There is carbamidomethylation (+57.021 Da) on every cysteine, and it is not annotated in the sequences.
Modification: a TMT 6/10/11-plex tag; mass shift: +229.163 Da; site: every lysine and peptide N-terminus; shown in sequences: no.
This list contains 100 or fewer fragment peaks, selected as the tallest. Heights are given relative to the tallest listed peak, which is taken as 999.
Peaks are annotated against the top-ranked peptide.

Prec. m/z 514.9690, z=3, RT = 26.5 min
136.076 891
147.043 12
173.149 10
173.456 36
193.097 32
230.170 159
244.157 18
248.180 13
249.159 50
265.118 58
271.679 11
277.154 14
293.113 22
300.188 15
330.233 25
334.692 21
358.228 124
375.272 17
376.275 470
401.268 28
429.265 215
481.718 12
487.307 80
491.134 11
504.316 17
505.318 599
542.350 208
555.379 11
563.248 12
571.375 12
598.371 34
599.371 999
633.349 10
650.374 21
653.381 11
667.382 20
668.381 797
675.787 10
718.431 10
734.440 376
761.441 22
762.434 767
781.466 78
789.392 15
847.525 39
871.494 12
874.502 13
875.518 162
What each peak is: {"y1 +K": 376.28, "y2 +E": 505.32, "y3 +Y": 668.38, "y3^2+": 334.69, "y4 +I": 781.47, "b1 +Q": 358.23, "b2 +A": 429.27, "b3 +L": 542.35, "b4 +G": 599.37, "b5 +Y": 762.43, "b6 +I": 875.52, "y2-H2O": 487.31, "y2-H2O^2+": 244.16, "y3-H2O": 650.37, "a1": 330.23, "a2": 401.27, "a4": 571.38, "a5": 734.44, "a6": 847.53, "int. YI-CO": 249.16, "int. YE-CO": 265.12, "int. YI": 277.15, "int. YE": 293.11, "immonium Y": 136.08, "cleaved tag": 230.17}
Proposed peptide: QALGYIYEK (prob. 0.99)
PTMs: only the fixed ones | Formula: C67[13C]8H117N13[15N]2O19 | Precursor mass error: -0.5 ppm | Bonds covered: 8 of 8 | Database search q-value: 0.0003 | Neutral mass: 1541.885 Da | Order not shown by the fragments: none

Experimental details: In terms of species, the sample is from Arabidopsis thaliana. Sample conditions: material: seedling. Peptides were generated by digestion with trypsin. Precursors were fragmented using HCD; instrument: Q Exactive.